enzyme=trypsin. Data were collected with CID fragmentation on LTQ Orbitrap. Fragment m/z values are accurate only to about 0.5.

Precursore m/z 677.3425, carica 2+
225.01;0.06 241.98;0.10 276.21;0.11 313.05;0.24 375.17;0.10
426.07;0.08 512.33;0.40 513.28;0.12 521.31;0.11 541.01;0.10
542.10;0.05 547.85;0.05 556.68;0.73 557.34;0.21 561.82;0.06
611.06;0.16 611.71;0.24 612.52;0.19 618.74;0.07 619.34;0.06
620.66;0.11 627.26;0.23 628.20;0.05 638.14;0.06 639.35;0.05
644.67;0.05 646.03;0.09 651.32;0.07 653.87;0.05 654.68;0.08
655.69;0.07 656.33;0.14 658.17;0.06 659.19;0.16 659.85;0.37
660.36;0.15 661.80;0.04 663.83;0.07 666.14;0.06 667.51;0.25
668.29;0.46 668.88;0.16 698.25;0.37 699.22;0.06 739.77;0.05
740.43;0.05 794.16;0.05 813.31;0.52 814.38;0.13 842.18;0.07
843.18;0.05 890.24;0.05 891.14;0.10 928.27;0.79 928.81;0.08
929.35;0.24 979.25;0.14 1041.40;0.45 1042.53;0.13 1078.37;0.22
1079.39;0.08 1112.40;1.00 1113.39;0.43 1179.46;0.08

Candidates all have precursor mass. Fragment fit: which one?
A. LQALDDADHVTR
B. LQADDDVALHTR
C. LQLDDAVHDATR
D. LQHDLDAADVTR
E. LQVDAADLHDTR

LQALDDADHVTR (A).

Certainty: 99%
Interpreted peaks: 225.01 -> b2-NH3, 241.98 -> b2, 276.21 -> y2, 313.05 -> b3, 375.17 -> y3, 426.07 -> b4, 512.33 -> y4, 513.28 -> y4 isotope, 521.31 -> y9 2+, 556.68 -> y10 2+, 611.71 -> y11-H2O 2+, 620.66 -> y11 2+, 627.26 -> y5, 638.14 -> b6-H2O, 656.33 -> b6, 668.29 -> p-H2O 2+, 698.25 -> y6, 699.22 -> y6 isotope, 813.31 -> y7, 814.38 -> y7 isotope, 842.18 -> b8, 843.18 -> b8 isotope, 928.27 -> y8, 979.25 -> b9, 1041.40 -> y9, 1042.53 -> y9 isotope, 1078.37 -> b10, 1079.39 -> b10 isotope, 1112.40 -> y10, 1113.39 -> y10 isotope, 1179.46 -> b11